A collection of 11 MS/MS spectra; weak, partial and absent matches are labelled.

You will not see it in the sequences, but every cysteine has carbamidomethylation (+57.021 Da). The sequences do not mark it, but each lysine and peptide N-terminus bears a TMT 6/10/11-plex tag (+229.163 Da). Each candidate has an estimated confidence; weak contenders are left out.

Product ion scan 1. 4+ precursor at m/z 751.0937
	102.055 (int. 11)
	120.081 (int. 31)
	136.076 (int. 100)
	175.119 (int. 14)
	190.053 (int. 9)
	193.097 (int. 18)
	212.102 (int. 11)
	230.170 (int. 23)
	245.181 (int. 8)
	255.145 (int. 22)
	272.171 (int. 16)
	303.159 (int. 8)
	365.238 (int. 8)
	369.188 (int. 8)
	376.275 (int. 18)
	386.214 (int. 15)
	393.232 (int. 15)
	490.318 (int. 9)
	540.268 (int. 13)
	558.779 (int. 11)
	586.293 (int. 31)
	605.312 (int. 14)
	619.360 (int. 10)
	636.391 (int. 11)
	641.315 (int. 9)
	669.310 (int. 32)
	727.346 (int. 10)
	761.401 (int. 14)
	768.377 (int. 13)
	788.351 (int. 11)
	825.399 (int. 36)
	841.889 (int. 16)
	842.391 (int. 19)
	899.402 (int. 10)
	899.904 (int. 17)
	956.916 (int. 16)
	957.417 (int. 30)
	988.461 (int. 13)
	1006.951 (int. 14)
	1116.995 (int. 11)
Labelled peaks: 102.055 imm. E | 120.081 imm. F | 136.076 imm. Y | 175.119 y(1) | 212.102 int(NP) | 230.170 cleaved tag | 255.145 y(2)-NH3 | 272.171 y(2) | 365.238 a(1) | 369.188 y(3)-NH3 | 386.214 y(3) | 393.232 b(1) | 540.268 b(2) | 586.293 y(5) | 605.312 b(3)-CH4SO | 641.315 a(3) | 669.310 b(3) | 761.401 b(5)-CH4SO | 768.377 b(4) | 788.351 y(7) | 825.399 b(5) | 841.889 y(14)^2+ | 842.391 y(14)^2+ 13C | 899.402 y(15)^2+ | 899.904 y(15)^2+ 13C | 956.916 y(16)^2+ | 957.417 y(16)^2+ 13C | 988.461 b(6)
Peptide: YM[Oxidation]EVGYVDDTEFVRFDSDAENPR picked at isotope +2 (firm)
Formula: C128[13C]4H192N31[15N]O46S; Theoretical neutral mass: 2998.3494 Da; Bonds covered: 14 of 22

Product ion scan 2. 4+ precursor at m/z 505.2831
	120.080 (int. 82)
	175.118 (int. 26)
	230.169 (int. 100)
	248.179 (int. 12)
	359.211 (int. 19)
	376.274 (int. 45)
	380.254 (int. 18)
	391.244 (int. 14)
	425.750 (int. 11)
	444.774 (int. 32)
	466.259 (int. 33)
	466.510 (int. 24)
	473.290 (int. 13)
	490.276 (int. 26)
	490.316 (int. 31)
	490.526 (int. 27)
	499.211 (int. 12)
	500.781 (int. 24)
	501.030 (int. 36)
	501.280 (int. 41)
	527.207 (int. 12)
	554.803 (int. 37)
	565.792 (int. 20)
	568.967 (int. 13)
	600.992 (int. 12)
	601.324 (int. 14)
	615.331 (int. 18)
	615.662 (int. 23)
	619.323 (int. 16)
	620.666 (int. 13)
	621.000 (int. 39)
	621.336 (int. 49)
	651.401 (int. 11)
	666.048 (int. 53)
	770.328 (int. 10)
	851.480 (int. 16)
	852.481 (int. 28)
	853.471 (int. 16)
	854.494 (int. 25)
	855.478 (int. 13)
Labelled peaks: -
Peptide: not identified

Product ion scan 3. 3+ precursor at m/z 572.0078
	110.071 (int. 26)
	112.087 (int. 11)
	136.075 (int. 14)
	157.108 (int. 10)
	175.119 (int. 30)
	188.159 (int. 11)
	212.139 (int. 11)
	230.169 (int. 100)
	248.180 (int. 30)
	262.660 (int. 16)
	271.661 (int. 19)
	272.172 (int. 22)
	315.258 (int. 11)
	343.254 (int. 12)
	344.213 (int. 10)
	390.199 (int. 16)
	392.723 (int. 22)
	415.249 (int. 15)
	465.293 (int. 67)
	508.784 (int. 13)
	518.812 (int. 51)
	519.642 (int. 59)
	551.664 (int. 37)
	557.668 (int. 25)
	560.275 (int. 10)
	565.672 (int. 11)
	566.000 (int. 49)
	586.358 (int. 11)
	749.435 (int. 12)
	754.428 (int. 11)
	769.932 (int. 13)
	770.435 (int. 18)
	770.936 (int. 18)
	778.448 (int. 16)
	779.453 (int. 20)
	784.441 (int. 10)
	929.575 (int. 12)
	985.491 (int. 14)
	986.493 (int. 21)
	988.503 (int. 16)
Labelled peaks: 112.087 imm. R-NH3 | 157.108 y(1)-H2O | 175.119 y(1) | 230.169 cleaved tag | 271.661 y(4)^2+ | 272.172 y(2) | 315.258 a(1) | 343.254 b(1) | 392.723 y(6)^2+ | 465.293 b(4)^2+ | 565.672 precursor-H2O^3+ | 566.000 precursor-NH3^3+ | 586.358 b(6)^2+ | 784.441 y(6) | 929.575 b(4)
Peptide: LKNDIENRPR picked at isotope +1 (firm)
Formula: C68[13C]8H131N21[15N]2O21; Theoretical neutral mass: 1712.0099 Da; Bonds covered: 5 of 9

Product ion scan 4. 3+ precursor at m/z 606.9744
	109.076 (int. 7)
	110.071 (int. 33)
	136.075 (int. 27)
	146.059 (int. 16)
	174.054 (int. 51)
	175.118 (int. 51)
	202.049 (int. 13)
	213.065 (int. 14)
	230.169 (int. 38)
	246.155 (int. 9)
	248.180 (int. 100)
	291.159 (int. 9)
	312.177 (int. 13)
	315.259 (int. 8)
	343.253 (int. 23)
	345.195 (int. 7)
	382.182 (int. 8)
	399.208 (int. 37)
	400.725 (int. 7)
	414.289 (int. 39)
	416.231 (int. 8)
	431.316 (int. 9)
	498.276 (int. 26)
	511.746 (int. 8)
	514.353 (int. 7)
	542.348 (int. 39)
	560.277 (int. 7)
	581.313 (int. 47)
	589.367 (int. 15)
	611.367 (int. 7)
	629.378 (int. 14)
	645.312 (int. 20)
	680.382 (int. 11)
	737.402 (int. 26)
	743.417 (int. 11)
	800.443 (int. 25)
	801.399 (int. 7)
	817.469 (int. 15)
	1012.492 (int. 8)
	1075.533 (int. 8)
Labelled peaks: 110.071 imm. H | 175.118 y(1) | 230.169 cleaved tag | 312.177 y(2) | 315.259 a(1) | 343.253 b(1) | 382.182 y(3)-NH3 | 399.208 y(3) | 414.289 b(2) | 498.276 y(4) | 514.353 a(3) | 542.348 b(3) | 581.313 y(5)-CH4SO | 611.367 b(4)-H2O | 629.378 b(4) | 645.312 y(5) | 680.382 y(6)-CH4SO | 737.402 y(7)-CH4SO | 743.417 b(5) | 800.443 b(6) | 801.399 y(7) | 1012.492 y(9)-CH4SO | 1075.533 b(8)
Peptide: LAQSNGW[Dioxidation]GVM[Oxidation]VSHR (good)
Formula: C74[13C]4H124N23[15N]O24S; Theoretical neutral mass: 1817.9046 Da; Precursor error: -1.7 ppm; Bonds covered: 13 of 13

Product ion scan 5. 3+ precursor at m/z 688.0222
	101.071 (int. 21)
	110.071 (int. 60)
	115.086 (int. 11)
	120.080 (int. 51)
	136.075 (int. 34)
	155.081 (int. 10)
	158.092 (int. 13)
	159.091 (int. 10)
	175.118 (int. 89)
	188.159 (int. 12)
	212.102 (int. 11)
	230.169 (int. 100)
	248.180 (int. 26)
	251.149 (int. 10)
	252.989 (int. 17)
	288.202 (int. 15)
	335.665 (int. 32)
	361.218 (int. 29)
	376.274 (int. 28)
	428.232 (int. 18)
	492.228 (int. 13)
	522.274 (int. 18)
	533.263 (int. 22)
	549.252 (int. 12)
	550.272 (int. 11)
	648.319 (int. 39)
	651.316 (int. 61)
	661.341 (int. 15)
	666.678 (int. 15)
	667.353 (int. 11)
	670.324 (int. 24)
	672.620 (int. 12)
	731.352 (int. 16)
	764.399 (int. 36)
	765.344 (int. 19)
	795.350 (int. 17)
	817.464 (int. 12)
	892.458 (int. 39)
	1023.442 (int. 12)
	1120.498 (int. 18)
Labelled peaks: 101.071 imm. Q | 110.071 imm. H | 136.075 imm. Y | 158.092 y(1)-NH3 | 175.118 y(1) | 230.169 cleaved tag | 335.665 y(6)^2+ | 361.218 y(3) | 522.274 b(2) | 533.263 y(5) | 651.316 b(3) | 670.324 y(6) | 764.399 b(4) | 892.458 b(5)
Peptide: YEELQITAGRHGDSVR picked at isotope +2 (good)
Formula: C85[13C]4H143N26[15N]O29; Theoretical neutral mass: 2059.0650 Da; Bonds covered: 8 of 15

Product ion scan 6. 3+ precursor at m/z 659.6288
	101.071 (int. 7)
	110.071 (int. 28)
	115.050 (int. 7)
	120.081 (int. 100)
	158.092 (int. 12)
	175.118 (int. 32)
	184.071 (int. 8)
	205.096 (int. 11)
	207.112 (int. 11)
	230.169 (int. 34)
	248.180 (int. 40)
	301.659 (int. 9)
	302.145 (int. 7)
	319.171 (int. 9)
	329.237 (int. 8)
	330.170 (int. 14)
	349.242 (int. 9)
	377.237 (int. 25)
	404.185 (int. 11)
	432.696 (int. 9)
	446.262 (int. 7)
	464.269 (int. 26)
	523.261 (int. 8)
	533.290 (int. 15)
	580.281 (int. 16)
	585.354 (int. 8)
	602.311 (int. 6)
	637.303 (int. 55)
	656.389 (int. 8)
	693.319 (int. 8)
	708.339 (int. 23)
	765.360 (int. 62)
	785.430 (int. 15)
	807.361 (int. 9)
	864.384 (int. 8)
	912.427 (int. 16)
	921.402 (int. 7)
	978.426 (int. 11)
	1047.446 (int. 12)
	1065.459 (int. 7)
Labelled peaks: 115.050 int(GG) | 120.081 imm. F | 158.092 y(1)-NH3 | 175.118 y(1) | 205.096 int(FG) | 230.169 cleaved tag | 302.145 y(3)-NH3 | 319.171 y(3) | 349.242 a(1) | 377.237 b(1) | 446.262 b(2)-H2O | 464.269 b(2) | 523.261 y(5) | 533.290 b(3) | 580.281 y(6) | 637.303 y(7) | 693.319 b(4) | 708.339 y(8) | 765.360 y(9) | 807.361 b(6) | 864.384 b(7) | 912.427 y(10) | 921.402 b(8) | 978.426 b(9) | 1047.446 b(10)-H2O | 1065.459 b(10)
Peptide: FSS[Dehydrated]CGGGGGSFGAGGGFGSR (fair) or FS[Dehydrated]SCGGGGGSFGAGGGFGSR (speculative)

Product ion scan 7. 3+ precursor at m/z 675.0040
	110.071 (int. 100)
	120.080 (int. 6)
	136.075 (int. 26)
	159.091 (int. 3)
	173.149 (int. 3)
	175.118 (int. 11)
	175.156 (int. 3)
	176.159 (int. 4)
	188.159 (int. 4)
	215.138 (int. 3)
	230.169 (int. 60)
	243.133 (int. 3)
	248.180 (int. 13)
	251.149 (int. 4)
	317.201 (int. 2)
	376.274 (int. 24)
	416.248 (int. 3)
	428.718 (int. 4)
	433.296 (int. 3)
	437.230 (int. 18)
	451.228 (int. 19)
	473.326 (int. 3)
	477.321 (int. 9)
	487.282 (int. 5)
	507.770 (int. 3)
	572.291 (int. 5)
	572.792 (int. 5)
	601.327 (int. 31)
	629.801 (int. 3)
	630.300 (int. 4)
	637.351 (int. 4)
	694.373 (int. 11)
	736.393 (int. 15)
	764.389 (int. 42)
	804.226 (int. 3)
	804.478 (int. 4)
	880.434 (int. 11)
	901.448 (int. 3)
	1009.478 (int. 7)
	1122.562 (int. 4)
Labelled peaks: 110.071 imm. H | 136.075 imm. Y | 159.091 imm. W | 215.138 int(LE-CO) | 230.169 cleaved tag | 243.133 int(LE) | 251.149 int(HL) | 376.274 y(1) | 416.248 b(1) | 451.228 b(5)^2+ | 477.321 y(2) | 487.282 b(2) | 507.770 b(6)^2+ | 572.291 b(7)^2+ | 572.792 b(7)^2+ 13C | 601.327 b(3) | 629.801 b(8)^2+ | 630.300 b(8)^2+ 13C | 637.351 y(3) | 694.373 y(4) | 736.393 a(4) | 764.389 b(4) | 880.434 y(6) | 901.448 b(5) | 1009.478 y(7) | 1122.562 y(8)
Peptide: WANYHLEN[Deamidated]AGCTK (firm)
Formula: C84[13C]8H137N21[15N]2O26S; Theoretical neutral mass: 2022.0035 Da; Precursor error: -6.6 ppm; Bonds covered: 12 of 12

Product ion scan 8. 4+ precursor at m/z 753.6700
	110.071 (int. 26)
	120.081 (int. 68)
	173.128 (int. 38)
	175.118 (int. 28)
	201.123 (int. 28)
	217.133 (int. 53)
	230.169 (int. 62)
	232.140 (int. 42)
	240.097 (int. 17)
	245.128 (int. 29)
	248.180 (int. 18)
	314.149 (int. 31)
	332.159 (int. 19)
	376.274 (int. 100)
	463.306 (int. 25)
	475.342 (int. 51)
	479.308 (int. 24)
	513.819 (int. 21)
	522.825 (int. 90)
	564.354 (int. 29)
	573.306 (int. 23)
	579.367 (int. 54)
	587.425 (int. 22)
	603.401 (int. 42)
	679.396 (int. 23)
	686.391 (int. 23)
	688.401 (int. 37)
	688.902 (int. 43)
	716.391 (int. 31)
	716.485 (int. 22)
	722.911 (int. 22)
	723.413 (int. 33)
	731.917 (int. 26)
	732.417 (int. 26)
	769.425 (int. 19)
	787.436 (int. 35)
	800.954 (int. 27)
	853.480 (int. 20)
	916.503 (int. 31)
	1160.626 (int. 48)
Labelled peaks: 110.071 imm. H | 230.169 cleaved tag | 376.274 y(1) | 463.306 y(2) | 564.354 y(3) | 787.436 b(12)^2+
Peptide: HLDLENITTGHLAM[Oxidation]ETLLSLTSK (speculative)

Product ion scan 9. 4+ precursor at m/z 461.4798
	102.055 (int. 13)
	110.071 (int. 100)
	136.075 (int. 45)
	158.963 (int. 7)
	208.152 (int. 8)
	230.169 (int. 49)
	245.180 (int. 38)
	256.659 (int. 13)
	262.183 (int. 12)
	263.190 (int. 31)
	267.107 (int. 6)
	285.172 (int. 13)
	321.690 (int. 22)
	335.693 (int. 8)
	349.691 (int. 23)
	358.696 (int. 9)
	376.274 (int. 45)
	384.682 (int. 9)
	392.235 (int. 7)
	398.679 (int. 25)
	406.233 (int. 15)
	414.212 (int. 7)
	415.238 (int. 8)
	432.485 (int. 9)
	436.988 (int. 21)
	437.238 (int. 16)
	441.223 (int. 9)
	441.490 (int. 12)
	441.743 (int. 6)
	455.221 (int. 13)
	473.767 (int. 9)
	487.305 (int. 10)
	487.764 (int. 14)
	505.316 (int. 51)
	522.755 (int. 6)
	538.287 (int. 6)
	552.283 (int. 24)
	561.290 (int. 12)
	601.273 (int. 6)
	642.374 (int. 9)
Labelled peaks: 102.055 imm. E | 110.071 imm. H | 136.075 imm. Y | 230.169 cleaved tag | 256.659 b(3)-H3PO4^2+ | 267.107 int(EH) | 285.172 b(4)-H3PO4^2+ | 321.690 y(3)^2+ | 349.691 b(5)-H3PO4^2+ | 376.274 y(1) | 398.679 b(5)^2+ | 406.233 b(6)-H3PO4^2+ | 436.988 precursor-H3PO4^4+ | 437.238 precursor-H3PO4^4+ 13C | 455.221 b(6)^2+ | 487.305 y(2)-H2O | 487.764 b(7)-H3PO4^2+ | 505.316 y(2) | 552.283 b(8)-H3PO4^2+ | 601.273 b(8)^2+ | 642.374 y(3)
Peptide: RGS[Phospho]GELYEHEK (firm)
Formula: C71[13C]8H126N19[15N]2O27P; Theoretical neutral mass: 1841.9079 Da; Precursor error: -9.6 ppm; Bonds covered: 5 of 10

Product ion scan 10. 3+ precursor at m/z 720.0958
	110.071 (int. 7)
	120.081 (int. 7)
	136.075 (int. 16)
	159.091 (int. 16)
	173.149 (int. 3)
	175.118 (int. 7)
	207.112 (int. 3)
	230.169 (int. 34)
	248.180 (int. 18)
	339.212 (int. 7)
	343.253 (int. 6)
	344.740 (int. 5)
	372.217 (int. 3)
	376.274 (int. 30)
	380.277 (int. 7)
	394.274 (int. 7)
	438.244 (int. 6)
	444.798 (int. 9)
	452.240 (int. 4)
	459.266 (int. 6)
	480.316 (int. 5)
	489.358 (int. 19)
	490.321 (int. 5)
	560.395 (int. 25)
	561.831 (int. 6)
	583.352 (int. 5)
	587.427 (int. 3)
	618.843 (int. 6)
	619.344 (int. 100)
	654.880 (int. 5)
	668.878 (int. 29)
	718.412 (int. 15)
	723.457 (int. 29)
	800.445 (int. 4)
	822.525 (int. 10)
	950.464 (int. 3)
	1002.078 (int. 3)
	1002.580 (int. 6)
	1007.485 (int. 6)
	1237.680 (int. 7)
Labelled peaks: 136.075 imm. Y | 230.169 cleaved tag | 344.740 b(2)^2+ | 376.274 y(1) | 394.274 b(3)^2+ | 444.798 b(4)^2+ | 480.316 b(5)^2+ | 489.358 y(2) | 560.395 y(3) | 561.831 b(6)^2+ | 587.427 b(1) | 619.344 b(7)^2+ | 668.878 b(8)^2+ | 718.412 b(9)^2+ | 723.457 y(4) | 822.525 y(5) | 1237.680 b(7)
Peptide: KTVTAM[Dioxidation]DVVYALK (good)
Formula: C89[13C]12H171N18[15N]3O27S; Theoretical neutral mass: 2157.2688 Da; Precursor error: -1.5 ppm; Bonds covered: 12 of 12

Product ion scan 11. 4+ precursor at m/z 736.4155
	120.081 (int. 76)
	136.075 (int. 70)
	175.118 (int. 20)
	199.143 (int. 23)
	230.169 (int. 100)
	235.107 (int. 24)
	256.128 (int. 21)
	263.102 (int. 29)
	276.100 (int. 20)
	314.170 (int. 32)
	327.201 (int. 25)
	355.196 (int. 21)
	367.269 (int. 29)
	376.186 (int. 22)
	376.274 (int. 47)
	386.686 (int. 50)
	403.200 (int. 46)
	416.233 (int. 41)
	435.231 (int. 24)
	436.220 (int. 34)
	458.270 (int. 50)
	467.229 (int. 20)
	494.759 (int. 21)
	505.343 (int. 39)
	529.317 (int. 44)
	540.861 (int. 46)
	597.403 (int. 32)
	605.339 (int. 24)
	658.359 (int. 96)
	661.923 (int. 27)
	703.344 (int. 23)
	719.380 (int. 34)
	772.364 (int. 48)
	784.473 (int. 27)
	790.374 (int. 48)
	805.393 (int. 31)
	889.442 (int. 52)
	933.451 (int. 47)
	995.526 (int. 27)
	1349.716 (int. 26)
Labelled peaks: 136.075 imm. Y | 230.169 cleaved tag | 314.170 int(ELA) | 367.269 y(2)^2+ | 376.274 y(1) | 505.343 y(4)^2+ | 540.861 y(5)^2+ | 597.403 y(6)^2+ | 661.923 y(7)^2+ | 805.393 b(5) | 933.451 b(6)
Peptide: SDLEMQIESLNEELAYLKK picked at isotope +2 (good)
Formula: C122[13C]12H221N26[15N]3O41S; Theoretical neutral mass: 2939.6134 Da; Bonds covered: 8 of 18

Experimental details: Source organism: Mus musculus. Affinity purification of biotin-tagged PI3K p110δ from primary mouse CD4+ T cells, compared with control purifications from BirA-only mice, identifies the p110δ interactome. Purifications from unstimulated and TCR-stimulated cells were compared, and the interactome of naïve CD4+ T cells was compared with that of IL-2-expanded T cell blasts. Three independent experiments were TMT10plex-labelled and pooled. Sample details: material: CD4+ T cell blasts; extract: streptavidin affinity purification; mixed: p110δ-AviTag vs control pull-down, unstimulated vs TCR-stimulated. Digestion: trypsin. Acquisition: HCD on Q Exactive Plus.